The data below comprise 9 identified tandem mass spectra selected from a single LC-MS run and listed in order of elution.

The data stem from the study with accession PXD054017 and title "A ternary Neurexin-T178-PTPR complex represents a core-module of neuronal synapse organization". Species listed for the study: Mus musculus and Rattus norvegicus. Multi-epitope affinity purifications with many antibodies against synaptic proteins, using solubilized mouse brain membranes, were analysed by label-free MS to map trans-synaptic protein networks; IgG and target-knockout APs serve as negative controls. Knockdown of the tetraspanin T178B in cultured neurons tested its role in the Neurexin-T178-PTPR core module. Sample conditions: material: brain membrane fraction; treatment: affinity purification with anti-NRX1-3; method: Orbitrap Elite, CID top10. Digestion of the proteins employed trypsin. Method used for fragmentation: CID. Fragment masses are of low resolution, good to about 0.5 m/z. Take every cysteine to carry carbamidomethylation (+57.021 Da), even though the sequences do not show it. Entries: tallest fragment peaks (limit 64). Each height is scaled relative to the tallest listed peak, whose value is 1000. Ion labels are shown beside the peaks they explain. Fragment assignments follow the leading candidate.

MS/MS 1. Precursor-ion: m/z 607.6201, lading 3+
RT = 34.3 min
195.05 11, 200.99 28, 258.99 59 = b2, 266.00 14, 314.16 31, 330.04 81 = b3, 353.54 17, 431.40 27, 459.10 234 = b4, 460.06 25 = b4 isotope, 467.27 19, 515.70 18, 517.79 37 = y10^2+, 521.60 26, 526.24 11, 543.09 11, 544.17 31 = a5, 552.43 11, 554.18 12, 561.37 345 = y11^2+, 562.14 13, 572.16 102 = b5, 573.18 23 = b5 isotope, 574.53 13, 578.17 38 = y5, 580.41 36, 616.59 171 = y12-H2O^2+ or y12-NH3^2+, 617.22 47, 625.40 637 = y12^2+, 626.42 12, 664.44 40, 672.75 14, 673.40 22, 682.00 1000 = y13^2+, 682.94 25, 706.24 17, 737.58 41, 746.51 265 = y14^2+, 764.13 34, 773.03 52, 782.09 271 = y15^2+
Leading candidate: [-17.0265]-QM[+15.9949]AEIQSTAGVKPSCSK 0.99
Modifications: cyclisation to pyroglutamate on the N-terminus and oxidation on M2
Calculated monoisotopic mass: 1819.8444 Da
Intensity explained: 85%
Stretches of unproven order: Q1-M2, T8-K12, P13-K17

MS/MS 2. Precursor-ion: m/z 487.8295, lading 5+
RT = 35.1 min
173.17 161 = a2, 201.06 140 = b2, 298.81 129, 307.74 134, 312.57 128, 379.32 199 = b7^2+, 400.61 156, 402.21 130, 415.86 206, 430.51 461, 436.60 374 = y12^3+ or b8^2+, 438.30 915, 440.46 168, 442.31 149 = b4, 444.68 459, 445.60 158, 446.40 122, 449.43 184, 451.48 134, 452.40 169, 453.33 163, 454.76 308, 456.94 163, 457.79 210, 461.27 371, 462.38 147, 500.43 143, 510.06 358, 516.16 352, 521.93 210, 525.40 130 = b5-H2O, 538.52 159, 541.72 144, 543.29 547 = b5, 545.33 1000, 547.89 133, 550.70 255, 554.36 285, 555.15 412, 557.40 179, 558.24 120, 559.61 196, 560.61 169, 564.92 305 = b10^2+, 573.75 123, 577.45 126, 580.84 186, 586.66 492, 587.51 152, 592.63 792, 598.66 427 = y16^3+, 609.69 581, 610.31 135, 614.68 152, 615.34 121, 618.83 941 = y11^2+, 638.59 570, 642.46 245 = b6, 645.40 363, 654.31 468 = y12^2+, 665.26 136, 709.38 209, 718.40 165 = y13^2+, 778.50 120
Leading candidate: SLKLTVDDQQAM[+15.9949]TGQM[+15.9949]AGDHTR 0.99
Modifications: oxidation on M12 and oxidation on M16
Calculated monoisotopic mass: 2434.1217 Da
Intensity explained: 24%
Stretches of unproven order: S1-L2, K3-L4, D8-Q9, M12-R22

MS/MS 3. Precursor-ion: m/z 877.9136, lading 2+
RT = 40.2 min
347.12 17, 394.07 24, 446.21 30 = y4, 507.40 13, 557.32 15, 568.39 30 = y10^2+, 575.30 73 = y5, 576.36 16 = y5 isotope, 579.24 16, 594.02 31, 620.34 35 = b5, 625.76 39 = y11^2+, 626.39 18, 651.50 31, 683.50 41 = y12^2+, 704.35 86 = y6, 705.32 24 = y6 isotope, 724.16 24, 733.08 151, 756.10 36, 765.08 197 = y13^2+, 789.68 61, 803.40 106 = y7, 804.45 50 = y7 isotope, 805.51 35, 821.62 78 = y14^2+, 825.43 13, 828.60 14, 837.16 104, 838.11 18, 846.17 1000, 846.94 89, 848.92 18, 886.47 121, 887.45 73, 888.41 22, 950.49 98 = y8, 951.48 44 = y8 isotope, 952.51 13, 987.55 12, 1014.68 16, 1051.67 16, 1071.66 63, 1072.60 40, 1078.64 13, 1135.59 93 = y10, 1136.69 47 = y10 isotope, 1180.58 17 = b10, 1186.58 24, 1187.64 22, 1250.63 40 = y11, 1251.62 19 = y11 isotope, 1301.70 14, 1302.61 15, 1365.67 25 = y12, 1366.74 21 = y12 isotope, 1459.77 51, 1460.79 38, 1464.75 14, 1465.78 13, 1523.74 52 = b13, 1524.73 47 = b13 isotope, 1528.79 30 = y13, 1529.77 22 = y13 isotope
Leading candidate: ILYDDGKM[+15.9949]VEEVDGR 0.99
Modifications: oxidation on M8
Calculated monoisotopic mass: 1753.8193 Da
Intensity explained: 37%
Stretches of unproven order: G6-K7, V12-D13, G14-R15

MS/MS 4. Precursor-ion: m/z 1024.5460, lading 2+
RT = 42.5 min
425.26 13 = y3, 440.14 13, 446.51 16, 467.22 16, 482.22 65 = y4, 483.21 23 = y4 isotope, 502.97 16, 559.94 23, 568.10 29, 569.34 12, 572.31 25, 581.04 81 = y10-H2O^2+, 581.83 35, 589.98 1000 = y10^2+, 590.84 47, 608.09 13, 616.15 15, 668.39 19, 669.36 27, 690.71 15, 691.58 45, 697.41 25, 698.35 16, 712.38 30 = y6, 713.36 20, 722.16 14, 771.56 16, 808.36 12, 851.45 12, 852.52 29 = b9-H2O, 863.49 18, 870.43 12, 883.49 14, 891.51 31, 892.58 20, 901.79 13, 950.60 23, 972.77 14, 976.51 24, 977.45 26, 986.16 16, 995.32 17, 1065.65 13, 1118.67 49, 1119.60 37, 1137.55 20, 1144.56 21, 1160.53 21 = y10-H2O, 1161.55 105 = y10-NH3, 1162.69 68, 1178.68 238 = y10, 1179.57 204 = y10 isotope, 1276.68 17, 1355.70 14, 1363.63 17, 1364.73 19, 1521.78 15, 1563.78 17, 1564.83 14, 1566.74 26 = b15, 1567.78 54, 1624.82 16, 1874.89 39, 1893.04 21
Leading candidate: VLALAAESDPNVRTEGHLR 0.90
Modifications: none
Calculated monoisotopic mass: 2047.0811 Da
Intensity explained: 61%
Stretches of unproven order: V1-D9, P10-R13, T14-E15, H17-R19

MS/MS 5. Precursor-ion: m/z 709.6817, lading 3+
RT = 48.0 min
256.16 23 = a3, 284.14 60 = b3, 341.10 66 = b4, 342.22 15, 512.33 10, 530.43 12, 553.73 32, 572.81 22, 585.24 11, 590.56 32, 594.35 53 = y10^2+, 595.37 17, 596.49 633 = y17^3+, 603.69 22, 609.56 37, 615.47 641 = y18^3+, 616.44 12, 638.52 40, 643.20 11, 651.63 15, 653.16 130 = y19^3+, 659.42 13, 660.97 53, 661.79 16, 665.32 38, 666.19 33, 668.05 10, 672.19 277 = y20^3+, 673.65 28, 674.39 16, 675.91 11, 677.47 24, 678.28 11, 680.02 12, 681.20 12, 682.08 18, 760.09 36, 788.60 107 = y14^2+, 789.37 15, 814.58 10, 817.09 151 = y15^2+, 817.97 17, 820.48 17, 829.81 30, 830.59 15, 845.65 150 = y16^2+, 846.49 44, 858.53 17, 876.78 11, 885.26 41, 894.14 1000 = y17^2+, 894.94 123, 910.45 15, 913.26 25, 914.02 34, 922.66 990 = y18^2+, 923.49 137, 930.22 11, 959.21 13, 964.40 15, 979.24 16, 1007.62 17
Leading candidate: [+42.0106]-AGLGPGGGDSEGGPRPLFCRK 0.99
Modifications: acetylation on the N-terminus
Calculated monoisotopic mass: 2126.0327 Da
Intensity explained: 78%
Stretches of unproven order: G8-E11, G12-K21

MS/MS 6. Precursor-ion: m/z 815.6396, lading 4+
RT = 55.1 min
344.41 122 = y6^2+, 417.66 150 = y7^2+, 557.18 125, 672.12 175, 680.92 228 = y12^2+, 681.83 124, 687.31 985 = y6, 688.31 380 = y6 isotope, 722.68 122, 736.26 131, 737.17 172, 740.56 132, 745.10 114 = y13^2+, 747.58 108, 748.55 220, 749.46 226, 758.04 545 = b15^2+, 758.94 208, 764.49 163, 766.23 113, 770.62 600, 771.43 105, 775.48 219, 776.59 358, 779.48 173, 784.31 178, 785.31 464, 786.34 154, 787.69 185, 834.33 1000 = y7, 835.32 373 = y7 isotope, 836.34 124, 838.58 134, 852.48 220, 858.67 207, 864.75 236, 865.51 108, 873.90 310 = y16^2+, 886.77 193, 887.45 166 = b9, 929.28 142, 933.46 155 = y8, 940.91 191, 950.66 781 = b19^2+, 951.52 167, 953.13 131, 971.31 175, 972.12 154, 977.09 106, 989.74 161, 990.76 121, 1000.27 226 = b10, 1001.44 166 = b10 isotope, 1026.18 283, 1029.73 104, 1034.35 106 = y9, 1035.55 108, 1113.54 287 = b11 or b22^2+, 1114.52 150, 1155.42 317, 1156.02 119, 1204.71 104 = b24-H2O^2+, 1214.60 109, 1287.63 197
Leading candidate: AADGPGDRFIIGESQAGEQPTQTVM[+15.9949]PGQVMR 0.85
Modifications: oxidation on M25
Calculated monoisotopic mass: 3258.5398 Da
Intensity explained: 42%
Stretches of unproven order: A1-F9, I11-Q15, A16-E18, P20-Q22, P26-R31

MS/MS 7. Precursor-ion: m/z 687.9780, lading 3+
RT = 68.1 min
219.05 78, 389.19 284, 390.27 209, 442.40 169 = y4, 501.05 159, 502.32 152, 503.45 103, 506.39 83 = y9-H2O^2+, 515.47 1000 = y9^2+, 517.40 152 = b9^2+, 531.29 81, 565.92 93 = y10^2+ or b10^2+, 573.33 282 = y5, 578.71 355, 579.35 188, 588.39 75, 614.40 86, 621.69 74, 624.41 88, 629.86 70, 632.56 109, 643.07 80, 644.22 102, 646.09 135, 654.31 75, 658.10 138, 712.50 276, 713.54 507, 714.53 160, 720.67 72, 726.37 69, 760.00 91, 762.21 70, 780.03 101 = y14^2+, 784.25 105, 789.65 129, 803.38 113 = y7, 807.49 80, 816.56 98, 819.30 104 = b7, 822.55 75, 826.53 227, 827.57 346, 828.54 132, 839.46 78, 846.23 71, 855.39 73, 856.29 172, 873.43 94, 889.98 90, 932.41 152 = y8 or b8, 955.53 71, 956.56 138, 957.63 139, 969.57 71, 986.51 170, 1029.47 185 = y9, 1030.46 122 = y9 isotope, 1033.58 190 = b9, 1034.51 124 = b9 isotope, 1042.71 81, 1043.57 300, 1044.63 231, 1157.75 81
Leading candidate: WM[+15.9949]LGAEDLTPEDDMPIGR 0.90
Modifications: oxidation on M2
Calculated monoisotopic mass: 2060.9183 Da
Intensity explained: 29%
Stretches of unproven order: W1-G4, A5-D7, L8-T9, P10-E11, P15-R18

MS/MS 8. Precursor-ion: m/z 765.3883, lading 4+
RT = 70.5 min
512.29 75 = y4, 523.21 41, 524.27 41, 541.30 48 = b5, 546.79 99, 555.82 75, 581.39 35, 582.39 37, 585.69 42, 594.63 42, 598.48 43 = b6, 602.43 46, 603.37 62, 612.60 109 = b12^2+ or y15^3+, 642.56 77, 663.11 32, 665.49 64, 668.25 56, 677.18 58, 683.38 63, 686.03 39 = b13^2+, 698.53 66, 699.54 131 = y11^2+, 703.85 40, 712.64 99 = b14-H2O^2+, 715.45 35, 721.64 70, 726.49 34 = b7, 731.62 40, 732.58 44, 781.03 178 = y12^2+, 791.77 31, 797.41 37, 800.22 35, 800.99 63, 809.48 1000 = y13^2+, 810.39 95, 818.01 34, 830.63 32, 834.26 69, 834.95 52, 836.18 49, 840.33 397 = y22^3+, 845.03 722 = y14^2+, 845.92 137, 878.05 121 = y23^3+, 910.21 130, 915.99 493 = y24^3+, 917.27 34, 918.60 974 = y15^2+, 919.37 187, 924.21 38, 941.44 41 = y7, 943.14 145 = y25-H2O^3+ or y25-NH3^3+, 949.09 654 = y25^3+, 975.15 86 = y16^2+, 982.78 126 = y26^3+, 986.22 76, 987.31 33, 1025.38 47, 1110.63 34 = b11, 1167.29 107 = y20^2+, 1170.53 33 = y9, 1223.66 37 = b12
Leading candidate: LTVNLGKGPETLFAGYNLNDNEWHTVR 0.99
Modifications: none
Calculated monoisotopic mass: 3057.5308 Da
Intensity explained: 71%
Stretches of unproven order: G8-T11, N17-L18, N19-D20, N21-W23, H24-R27

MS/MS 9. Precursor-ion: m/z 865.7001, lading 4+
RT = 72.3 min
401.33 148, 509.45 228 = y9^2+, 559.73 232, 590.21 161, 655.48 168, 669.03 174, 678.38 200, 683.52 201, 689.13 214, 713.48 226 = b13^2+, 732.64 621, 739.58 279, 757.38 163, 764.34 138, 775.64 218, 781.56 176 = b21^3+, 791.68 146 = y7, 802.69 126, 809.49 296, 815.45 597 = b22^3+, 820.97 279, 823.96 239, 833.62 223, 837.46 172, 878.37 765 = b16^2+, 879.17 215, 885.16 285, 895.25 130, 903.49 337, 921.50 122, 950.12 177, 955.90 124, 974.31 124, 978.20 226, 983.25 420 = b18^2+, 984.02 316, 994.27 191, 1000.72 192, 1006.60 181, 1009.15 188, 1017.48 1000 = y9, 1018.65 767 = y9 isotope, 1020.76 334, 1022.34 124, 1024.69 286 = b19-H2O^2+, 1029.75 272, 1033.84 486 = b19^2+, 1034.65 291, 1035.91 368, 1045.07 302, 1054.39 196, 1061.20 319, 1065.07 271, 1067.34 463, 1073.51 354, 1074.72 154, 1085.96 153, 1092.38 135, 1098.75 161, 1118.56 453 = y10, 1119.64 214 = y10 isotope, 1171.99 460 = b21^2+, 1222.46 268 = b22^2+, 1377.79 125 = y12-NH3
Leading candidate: IHGVVAFKCENVATLDPITFETPESFISLPK 0.90
Modifications: only the fixed ones
Calculated monoisotopic mass: 3458.7796 Da
Intensity explained: 38%
Stretches of unproven order: I1-A13, T14-D16, P17-I18, F20-E21, P23-E24, S25-K31